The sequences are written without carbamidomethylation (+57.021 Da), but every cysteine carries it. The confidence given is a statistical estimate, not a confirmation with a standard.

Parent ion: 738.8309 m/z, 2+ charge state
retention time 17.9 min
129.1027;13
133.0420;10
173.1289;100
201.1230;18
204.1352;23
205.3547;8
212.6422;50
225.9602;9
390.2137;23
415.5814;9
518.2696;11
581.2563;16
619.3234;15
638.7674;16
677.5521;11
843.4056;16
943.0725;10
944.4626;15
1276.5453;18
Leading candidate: TVDGCTSHTGAWGK [very strong, 99%]
Modified residues: only the fixed ones
Elemental formula: C61H93N19O22S
Error: +0.6 ppm
Protein match: Collagen alpha-1(I) chain (COL1A1, P02452)
Residues: 1411-1424
Measured neutral mass: 1475.647 Da
Residues whose order the peaks leave open: T1-V2, G4-C5, S7-H8, G10-A11, G13-K14
Assignments:
- 204.1352: y(2)
- 390.2137: y(3)
- 518.2696: y(5)
- 619.3234: y(6)
- 843.4056: y(8)
- 944.4626: y(9)
- 581.2563: y(11)++
- 1276.5453: y(12)
- 638.7674: y(12)++
- 201.1230: b(2)
- 129.1027: y(1)-H2O
- 173.1289: a(2)
- 133.0420: Imm-C(cam)

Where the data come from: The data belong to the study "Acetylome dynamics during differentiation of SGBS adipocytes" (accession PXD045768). Taxon: Homo sapiens. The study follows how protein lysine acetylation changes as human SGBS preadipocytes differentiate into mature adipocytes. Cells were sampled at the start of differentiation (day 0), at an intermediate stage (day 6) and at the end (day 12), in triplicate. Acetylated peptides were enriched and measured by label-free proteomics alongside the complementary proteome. Sample conditions: strain: SGBS; material: differentiating adipocytes (cells); treatment: adipogenic differentiation; extract: acetyl-lysine immunoaffinity enriched peptides. The digesting enzyme was trypsin. Spectrometer: Q Exactive HF.